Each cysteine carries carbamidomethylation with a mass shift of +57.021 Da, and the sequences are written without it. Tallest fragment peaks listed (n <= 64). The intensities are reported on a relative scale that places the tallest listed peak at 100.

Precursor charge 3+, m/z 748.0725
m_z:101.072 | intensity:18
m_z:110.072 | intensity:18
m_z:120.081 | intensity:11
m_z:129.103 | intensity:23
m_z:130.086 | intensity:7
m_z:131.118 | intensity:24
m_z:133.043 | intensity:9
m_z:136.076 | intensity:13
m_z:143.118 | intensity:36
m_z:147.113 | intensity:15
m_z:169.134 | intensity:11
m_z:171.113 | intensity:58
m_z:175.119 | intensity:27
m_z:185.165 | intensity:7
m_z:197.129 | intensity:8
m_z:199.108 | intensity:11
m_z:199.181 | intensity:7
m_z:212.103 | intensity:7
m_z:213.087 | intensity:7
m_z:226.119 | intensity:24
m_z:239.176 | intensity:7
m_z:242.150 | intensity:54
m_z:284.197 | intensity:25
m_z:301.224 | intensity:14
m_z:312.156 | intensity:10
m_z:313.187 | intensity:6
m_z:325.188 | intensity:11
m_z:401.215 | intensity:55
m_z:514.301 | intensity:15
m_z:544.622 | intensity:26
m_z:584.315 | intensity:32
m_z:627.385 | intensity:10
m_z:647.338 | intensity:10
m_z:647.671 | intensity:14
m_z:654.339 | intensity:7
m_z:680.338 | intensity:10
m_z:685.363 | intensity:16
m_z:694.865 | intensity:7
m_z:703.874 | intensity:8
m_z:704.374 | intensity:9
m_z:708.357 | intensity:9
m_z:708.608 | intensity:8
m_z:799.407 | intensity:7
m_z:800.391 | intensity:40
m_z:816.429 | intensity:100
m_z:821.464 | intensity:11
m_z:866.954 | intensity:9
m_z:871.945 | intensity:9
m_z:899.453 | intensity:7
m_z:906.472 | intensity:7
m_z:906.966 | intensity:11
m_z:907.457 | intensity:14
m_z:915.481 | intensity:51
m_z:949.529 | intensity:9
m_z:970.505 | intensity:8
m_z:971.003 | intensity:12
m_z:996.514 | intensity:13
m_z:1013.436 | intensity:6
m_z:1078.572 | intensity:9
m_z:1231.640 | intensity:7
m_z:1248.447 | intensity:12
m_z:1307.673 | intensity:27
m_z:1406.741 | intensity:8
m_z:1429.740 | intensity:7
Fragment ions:
immonium Q 101.072
immonium H 110.072
a2 143.118
b2 171.113
y1 175.119
int PT 199.108
int QP 226.119
int LQ 242.150
b3 284.197
int PQV 325.188
y3 401.215
y4 514.301
y5 627.385
y11(2+) 654.339
y12-H2O(2+) 694.865
y12(2+) 703.874
y12(2+) iso1 704.374
b15-NH3(2+) 799.407
y14(2+) 816.429
y7 821.464
y15(2+) 866.954
y16-H2O(2+) 906.472
y16-NH3(2+) 906.966
y16(2+) 915.481
y8 949.529
y17-H2O(2+) 970.505
y17-NH3(2+) 971.003
y9 1078.572
y11 1307.673
y12 1406.741
Candidates, best first:
1) AVLQPTPQVTQEQGHLLPER selected as M+1	good
Mods: none | Molecular formula: C98H161N29O31 | Calculated mass: 2240.1913 Da | Matched intensity: 61% | Backbone bonds with an ion: 14 of 19 | From protein: Pinin (PNN, Q9H307) | Protein positions: 508-527 | Protein's organism: Homo sapiens | Observed mass: 2241.196 Da (M+1 peak) | Residues the ladder does not order: A1-V2, P7-Q8, T10-Q11, G14-H15, P18-E19

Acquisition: The sample originates from Homo sapiens. Recorded for this sample: material: kidney tissue; method: LC-MS/MS, Q Exactive HF. Note that fragmentation was by HCD.